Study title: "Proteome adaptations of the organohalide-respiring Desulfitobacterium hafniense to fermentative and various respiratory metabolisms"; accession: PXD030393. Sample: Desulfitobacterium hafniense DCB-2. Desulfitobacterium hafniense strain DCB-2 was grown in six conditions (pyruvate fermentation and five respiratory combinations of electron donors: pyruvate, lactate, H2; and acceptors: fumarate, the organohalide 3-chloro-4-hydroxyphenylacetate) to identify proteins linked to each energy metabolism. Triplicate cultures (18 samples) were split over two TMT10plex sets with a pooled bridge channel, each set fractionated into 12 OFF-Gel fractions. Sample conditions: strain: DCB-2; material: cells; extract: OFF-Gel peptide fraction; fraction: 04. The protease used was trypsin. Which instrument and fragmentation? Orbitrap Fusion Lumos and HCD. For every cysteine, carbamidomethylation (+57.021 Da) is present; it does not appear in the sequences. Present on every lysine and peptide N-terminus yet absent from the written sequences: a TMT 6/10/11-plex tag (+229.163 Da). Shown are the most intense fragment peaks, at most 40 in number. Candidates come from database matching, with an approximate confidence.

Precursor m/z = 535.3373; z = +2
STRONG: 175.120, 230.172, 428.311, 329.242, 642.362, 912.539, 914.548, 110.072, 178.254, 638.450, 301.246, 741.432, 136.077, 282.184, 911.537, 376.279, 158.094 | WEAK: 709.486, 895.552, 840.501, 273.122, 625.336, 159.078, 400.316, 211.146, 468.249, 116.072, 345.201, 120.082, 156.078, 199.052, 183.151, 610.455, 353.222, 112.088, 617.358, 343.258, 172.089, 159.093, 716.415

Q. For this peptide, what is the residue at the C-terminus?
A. Arginine, symbol R.

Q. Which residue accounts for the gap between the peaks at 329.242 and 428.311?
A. The two peaks differ by 99.069; this matches valine (V), residue mass 99.068.

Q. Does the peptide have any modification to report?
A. None.

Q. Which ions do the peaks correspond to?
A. 112.088: R-NH3 immonium, 158.094: y1-NH3+, 175.120: y1+, 183.151: internal-PL-CO, 211.146: internal-PL, 230.172: whole tag, 273.122: y2-NH3+, 282.184: internal-PLA, 301.246: a1+, 329.242: b1+, 353.222: internal-PLAA, 400.316: a2+, 428.311: b2+, 468.249: internal-PLAAD, 610.455: a4+, 625.336: y6-NH3+, 638.450: b4+, 642.362: y6+, 709.486: b5+, 741.432: y7+, 895.552: b7+

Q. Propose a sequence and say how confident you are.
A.
1) VVPLAADR, 99%

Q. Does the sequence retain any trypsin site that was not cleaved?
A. There are none.

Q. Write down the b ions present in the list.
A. b1, b2, b4, b5 and b7.